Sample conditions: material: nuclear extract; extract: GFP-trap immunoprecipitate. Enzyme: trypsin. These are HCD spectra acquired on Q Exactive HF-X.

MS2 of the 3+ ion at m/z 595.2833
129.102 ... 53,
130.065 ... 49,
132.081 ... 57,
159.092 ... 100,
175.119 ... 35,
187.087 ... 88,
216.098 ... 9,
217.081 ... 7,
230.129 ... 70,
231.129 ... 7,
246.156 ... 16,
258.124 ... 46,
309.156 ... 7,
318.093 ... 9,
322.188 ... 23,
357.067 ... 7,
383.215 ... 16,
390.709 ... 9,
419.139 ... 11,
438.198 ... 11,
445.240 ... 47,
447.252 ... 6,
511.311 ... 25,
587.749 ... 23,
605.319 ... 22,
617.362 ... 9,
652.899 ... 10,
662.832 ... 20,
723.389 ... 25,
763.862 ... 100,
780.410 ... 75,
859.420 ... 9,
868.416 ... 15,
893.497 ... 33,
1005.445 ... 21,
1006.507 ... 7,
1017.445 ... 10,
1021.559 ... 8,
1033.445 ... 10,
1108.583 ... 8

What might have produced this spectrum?
AWSDDTSQLGPDKHAR
Chance of being right: 0.99

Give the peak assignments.
159.092: Imm-W
175.119: y1
216.098: SQ internal
217.081: DT internal
230.129: a2
246.156: y2
258.124: b2
318.093: SDD internal
383.215: y3
390.709: y7^2
419.139: SDDT internal
447.252: y8^2
511.311: y4
605.319: y11^2
662.832: y12^2
723.389: y6
763.862: y14^2
780.410: y7
893.497: y8
1021.559: y9
1108.583: y10

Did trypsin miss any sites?
The sequence shows 1: after K13.